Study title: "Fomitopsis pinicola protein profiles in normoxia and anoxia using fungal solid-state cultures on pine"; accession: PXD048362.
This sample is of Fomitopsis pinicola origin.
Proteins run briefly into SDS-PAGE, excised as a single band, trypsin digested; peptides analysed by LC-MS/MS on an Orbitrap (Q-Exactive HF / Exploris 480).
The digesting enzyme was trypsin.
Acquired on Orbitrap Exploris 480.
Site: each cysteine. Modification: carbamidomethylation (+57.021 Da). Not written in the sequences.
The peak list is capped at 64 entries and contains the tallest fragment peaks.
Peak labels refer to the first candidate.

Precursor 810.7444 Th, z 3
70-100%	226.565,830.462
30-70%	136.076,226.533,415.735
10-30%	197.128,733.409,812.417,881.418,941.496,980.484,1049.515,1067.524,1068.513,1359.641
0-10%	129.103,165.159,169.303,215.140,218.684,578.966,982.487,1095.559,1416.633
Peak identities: 733.409 = y7; 830.462 = y8; 415.735 = y8++; 881.418 = b7; 980.484 = b8; 1067.524 = b9; 129.103 = y1-H2O; 941.496 = y9-NH3; 1049.515 = b9-H2O; 215.140 = a2; 136.076 = imm(Y)
Proposed peptides:
* LELWHSDVSYELQPPSTTSLK, 90%
Mods: none
Molecular formula: C110H168N26O36
Calculated mass: 2429.2115 Da
Precursor mass error: -0.0 ppm
Share of listed intensity explained: 52%
Backbone bonds with an ion: 5 of 20
Observed mass: 2429.211 Da
Order not fixed by the main ion series: L1-D7, Y10-Q13, P15-K21